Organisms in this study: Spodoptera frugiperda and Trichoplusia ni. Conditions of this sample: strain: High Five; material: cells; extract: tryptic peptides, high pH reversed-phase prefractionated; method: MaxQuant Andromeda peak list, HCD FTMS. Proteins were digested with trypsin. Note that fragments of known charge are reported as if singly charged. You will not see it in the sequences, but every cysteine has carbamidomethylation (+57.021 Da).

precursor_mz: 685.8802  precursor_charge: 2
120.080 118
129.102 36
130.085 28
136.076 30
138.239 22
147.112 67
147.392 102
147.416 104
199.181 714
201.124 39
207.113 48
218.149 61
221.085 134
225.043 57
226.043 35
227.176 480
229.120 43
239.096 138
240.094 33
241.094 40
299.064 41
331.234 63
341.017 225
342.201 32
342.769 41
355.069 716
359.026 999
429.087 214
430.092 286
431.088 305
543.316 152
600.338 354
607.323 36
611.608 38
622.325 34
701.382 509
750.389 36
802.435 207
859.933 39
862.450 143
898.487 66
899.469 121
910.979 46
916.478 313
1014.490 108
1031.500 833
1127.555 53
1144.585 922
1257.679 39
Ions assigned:
147.112,y1
218.149,y2
331.234,y3
543.316,y5
600.338,y6
701.382,y7
802.435,y8
916.478,y9
1031.500,y10
1144.585,y11
1257.679,y12
227.176,b2
129.102,y1-H2O
130.085,y1-NH3
201.124,y2-NH3
1014.490,y10-NH3
1127.555,y11-NH3
199.181,a2
229.120,int LD
342.201,int LLD
Plausible peptides:
- ILLDNTTGPDLAK	99%
Formula: C60H103N15O21
Error: +0.4 ppm
Explained intensity: 54%
Bonds covered: 11 of 12
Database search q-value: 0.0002